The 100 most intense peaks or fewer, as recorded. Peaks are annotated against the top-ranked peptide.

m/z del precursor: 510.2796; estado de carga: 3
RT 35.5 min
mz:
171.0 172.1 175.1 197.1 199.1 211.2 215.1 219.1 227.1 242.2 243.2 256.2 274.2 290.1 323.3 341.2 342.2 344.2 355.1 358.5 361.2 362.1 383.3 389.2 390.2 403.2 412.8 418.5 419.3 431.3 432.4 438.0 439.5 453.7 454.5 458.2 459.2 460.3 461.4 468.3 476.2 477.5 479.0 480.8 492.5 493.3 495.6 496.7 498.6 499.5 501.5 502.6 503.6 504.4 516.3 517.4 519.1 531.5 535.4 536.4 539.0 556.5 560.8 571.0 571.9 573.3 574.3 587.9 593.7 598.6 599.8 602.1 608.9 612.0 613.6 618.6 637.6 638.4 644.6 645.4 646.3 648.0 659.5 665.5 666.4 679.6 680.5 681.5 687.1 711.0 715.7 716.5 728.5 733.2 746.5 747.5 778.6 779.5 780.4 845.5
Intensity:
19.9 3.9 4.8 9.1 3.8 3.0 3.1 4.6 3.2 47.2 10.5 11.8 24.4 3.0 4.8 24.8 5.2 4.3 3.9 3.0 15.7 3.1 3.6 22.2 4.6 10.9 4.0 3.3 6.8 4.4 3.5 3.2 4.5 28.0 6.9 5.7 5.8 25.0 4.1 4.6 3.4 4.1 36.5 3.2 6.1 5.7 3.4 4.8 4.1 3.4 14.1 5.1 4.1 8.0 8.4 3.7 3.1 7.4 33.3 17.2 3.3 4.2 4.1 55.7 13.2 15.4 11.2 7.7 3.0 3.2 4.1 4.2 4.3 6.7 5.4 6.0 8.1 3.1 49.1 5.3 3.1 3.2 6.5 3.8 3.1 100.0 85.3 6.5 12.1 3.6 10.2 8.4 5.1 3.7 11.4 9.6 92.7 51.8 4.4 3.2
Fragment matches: 171.0 (b2), 175.1 (y1), 242.2 (b3), 361.2 (y3), 362.1 (y3 M+1), 389.2 (b4), 390.2 (b4 M+1), 453.7 (y13³⁺), 460.3 (b5), 461.4 (b5 M+1), 479.0 (y9²⁺), 504.4 (p-H2O³⁺), 535.4 (y10²⁺), 571.0 (y11²⁺), 573.3 (b6), 644.6 (y12²⁺), 679.6 (y13²⁺), 715.7 (y14²⁺)
Top hit: VAAFALPGTSRPEGR
Certainty: very high, 99%
Modifications: none
Calculated mass: 1527.8158 Da
Protein: DUF4432 domain-containing protein (H641_03505, U1FDI3)
Residues: 297-311
Observed mass: 1527.817 Da

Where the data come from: Sample organism: Cutibacterium granulosum DSM 20700. The digest was prepared with trypsin. Instrument: Orbitrap Fusion Lumos, CID. Fragments were measured at unit resolution, so match them within 0.5 m/z.